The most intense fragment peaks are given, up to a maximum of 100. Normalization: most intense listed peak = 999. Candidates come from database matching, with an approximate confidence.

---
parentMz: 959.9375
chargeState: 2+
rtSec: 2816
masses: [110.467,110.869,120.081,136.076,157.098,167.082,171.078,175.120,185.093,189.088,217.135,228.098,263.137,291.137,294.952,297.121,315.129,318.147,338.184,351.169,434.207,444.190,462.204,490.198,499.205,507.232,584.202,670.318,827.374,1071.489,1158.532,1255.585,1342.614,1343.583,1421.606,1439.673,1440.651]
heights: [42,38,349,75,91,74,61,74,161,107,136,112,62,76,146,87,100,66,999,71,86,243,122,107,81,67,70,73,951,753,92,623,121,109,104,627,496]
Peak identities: {"y_1 +R": 175.12, "y_2 +Y": 338.18, "y_6": 827.37, "y_8 +PF": 1071.49, "y_9 +S": 1158.53, "y_10 +P": 1255.59, "y_11 +S": 1342.61, "y_12 +P": 1439.67, "b_2 +TS": 189.09, "b_2-H2O": 171.08, "b_3-H2O": 228.10, "b_4-H2O": 315.13, "b_5-H2O": 462.20, "int. PS-CO": 157.10, "int. PS-H2O": 167.08, "int. PS": 185.09, "int. PNYD": 490.20, "immonium F": 120.08, "immonium Y": 136.08}
Rank 1: TSGSFPSPSPFPNYDYR (confidence 0.99)
Molecular formula: C88H119N21O28
Calculated mass: 1917.8533 Da
Precursor mass error: +3.7 ppm
Share of listed intensity explained: 73%
Cleavages seen: 9 of 16
Protein match: Synaptotagmin-12 (SYT12, Q8IV01)
Taxon: Homo sapiens
Order not shown by the fragments: T1-S2, G3-F5, P10-F11, P12-D15

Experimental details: The sample derives from Homo sapiens. For these spectra the fragmentation method was HCD.